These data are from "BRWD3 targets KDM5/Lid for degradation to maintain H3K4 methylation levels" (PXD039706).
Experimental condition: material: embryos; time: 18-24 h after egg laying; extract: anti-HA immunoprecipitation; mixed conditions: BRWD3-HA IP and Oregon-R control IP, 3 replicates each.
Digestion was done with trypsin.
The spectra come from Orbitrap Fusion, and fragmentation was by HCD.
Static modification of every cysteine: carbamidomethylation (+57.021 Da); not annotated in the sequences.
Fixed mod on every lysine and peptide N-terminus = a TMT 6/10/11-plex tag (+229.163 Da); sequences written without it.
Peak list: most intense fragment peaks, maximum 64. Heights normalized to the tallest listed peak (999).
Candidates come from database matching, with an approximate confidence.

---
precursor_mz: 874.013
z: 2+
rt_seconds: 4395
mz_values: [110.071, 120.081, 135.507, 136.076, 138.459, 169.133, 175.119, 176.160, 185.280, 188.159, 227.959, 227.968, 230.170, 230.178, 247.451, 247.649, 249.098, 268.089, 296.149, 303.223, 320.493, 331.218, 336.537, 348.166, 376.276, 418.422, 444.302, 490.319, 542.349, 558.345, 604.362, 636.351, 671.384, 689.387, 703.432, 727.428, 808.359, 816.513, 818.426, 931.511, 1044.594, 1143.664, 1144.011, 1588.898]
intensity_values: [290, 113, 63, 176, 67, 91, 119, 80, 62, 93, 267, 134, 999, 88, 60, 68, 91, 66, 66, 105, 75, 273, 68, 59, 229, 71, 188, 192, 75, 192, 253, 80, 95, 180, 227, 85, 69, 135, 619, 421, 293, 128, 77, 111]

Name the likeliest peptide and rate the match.
  TLNMEIIVNNK (confidence 0.99)

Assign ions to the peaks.
230.170: whole tag
303.223: a1+
331.218: b1+
376.276: y1+
444.302: b2+
490.319: y2+
558.345: b3+
604.362: y3+
689.387: b4+
703.432: y4+
816.513: y5+
818.426: b5+
931.511: b6+
1044.594: b7+
1143.664: b8+